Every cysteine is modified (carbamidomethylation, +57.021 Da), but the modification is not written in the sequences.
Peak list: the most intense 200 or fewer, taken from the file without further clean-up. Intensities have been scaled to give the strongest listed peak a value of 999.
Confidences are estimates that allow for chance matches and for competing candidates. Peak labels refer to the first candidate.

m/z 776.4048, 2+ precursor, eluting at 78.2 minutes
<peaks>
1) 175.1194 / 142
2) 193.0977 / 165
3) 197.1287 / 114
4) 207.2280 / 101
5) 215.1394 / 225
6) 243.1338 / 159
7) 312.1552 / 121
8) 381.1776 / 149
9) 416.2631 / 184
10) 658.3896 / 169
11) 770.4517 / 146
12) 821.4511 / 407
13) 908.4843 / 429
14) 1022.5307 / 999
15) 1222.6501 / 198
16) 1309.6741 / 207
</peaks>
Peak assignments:
- 175.1194: y1
- 215.1394: a2
- 243.1338: b2
- 312.1552: b3-H2O
- 416.2631: y3
- 658.3896: y5
- 821.4511: y6
- 908.4843: y7
- 1022.5307: y8
- 1222.6501: y10
- 1309.6741: y11
Assignment: ELSSLNSYLEQLR (99%)
Modifications: none | Chemical formula: C67H110N18O24 | Precursor mass error: +0.7 ppm | Bond coverage: 8 of 12 | Species: Mus musculus | Observed mass: 1550.795 Da | Order not shown by the fragments: E1-L2, S4-L5, L9-E10, Q11-L12

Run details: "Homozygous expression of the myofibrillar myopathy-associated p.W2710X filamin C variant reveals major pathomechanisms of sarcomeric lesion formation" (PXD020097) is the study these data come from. Material from Mus musculus was analysed. Experimental condition: material: soleus muscle fiber sarcoplasm, laser-microdissected; extract: tryptic digest. The peptides come from proteins digested with trypsin. The data come from Q Exactive.